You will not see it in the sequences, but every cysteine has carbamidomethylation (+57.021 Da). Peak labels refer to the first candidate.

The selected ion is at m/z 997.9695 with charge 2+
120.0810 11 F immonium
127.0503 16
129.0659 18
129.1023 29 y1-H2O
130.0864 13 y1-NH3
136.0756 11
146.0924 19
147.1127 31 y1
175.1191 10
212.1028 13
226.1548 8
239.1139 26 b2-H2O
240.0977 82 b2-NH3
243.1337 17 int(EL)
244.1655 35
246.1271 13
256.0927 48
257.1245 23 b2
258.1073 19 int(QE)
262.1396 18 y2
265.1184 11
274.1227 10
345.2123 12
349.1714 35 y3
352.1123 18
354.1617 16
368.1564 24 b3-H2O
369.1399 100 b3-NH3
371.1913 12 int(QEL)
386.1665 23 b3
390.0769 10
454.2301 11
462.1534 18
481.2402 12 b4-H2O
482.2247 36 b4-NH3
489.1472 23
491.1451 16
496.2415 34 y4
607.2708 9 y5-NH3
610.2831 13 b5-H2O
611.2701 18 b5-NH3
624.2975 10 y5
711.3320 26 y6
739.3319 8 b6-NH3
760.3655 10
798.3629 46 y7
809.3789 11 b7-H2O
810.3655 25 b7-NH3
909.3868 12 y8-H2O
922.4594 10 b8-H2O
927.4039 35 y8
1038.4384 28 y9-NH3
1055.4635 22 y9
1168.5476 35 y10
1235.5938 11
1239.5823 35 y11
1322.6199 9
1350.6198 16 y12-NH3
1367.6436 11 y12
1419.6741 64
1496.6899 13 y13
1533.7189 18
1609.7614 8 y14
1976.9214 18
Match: QQELEQALQESSQFSDK (99%)
Modified residues: none; Monoisotopic mass: 1993.9229 Da; Intensity explained: 67%

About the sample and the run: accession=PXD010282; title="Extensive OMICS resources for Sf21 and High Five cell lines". Species listed for the study: Spodoptera frugiperda and Trichoplusia ni. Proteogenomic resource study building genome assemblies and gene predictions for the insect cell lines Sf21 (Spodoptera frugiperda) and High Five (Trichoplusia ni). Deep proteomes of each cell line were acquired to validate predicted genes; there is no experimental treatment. Sample conditions: strain: Sf21; material: cells; extract: tryptic peptides, high pH reversed-phase prefractionated; method: MaxQuant Andromeda peak list, HCD FTMS. Enzyme used for proteolysis: trypsin. These are deconvoluted peaks, so an ion of higher charge, the precursor included, can appear at its 1+ m/z.